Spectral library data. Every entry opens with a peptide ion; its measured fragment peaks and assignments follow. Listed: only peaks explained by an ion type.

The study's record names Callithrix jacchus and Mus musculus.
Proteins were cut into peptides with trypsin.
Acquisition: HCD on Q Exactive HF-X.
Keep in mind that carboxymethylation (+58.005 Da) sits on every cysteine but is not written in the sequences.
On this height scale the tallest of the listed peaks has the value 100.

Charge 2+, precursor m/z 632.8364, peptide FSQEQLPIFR
101.07 ... 60 [imm. Q] / 102.06 ... 6 [imm. E] / 120.08 ... 95 [imm. F] / 158.09 ... 4 [y1-NH3+] / 175.12 ... 19 [y1+]
207.11 ... 23 [a2+] / 211.14 ... 3 [int(LP)] / 216.10 ... 19 [int(SQ)] / 230.11 ... 8 [int(QE-CO)] / 235.11 ... 11 [b2+]
240.10 ... 6 [int(QE-H2O)] / 258.11 ... 15 [int(QE)] / 322.19 ... 11 [y2+] / 345.15 ... 12 [b3-H2O+] / 363.16 ... 4 [b3+]
435.27 ... 3 [y3+] / 492.21 ... 5 [b4+] / 506.78 ... 5 [y8-H2O++] / 515.30 ... 7 [y4-NH3+] / 532.32 ... 100 [y4+]
602.26 ... 3 [b5-H2O+] / 645.41 ... 28 [y5+] / 756.44 ... 4 [y6-NH3+] / 773.46 ... 34 [y6+] / 885.48 ... 3 [y7-NH3+]
902.51 ... 36 [y7+] / 1013.53 ... 7 [y8-NH3+] / 1030.56 ... 15 [y8+] / 1117.59 ... 6 [y9+]
Posterior probability: 99%